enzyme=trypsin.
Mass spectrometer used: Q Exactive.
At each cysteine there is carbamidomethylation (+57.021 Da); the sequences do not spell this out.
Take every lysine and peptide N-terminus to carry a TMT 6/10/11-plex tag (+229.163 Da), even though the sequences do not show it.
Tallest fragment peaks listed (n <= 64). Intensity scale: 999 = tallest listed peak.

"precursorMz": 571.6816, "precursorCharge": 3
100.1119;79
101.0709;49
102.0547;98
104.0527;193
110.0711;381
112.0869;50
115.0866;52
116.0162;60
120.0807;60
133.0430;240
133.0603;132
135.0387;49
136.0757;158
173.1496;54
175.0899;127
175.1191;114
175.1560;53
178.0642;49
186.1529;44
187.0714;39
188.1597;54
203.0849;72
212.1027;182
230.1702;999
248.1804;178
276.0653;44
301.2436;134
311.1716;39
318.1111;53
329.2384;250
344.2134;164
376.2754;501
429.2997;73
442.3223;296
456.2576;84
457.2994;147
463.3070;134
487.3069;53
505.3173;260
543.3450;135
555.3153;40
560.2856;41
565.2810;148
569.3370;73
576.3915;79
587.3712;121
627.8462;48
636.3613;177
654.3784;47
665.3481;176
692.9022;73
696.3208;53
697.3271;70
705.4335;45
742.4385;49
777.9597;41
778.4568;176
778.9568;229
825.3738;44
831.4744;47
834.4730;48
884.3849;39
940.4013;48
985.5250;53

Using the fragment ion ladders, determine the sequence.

The uncharged mass of the precursor at m/z 571.6816 (3+) is 1712.023 Da.

y series from the C-terminal end, starting value H2O + H+ (19.018):
y1 376.2754: +357.2576 = K(+229.16)
y2 463.3070: +87.0316 = S
y3 576.3915: +113.0845 = L/I
y4 705.4335: +129.0420 = E
y5 834.4730: +129.0395 = E
MH+ minus the last y ion: 878.56 = unidentified residues

We read the b series from the N-terminus, starting from a proton (1.007):
b1 329.2384: +328.2311 = V with the terminal +229.16
b2 442.3223: +113.0839 = L/I

b 442.3223 plus y 834.4730 differs from the neutral mass plus two protons by 437.24 = unidentified residues

The steps fix VL{437.24}EELSK, where a mass stands for residues that they leave open. Mass does not tell L from I, so L stands for either.

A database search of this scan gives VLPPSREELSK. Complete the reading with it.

PPSR accounts for the 437.24 gap (calc. 437.239).
Calculated mass 1712.024 Da; observed 1712.023 Da.

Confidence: firm
Fragment matches: 102.0547 -> imm E, 112.0869 -> imm R-17, 230.1702 -> whole tag, 301.2436 -> a1, 329.2384 -> b1, 344.2134 -> y4-18^2, 376.2754 -> y1, 442.3223 -> b2, 463.3070 -> y2, 576.3915 -> y3, 627.8462 -> y9-17^2, 636.3613 -> y9^2, 692.9022 -> y10^2, 705.4335 -> y4, 834.4730 -> y5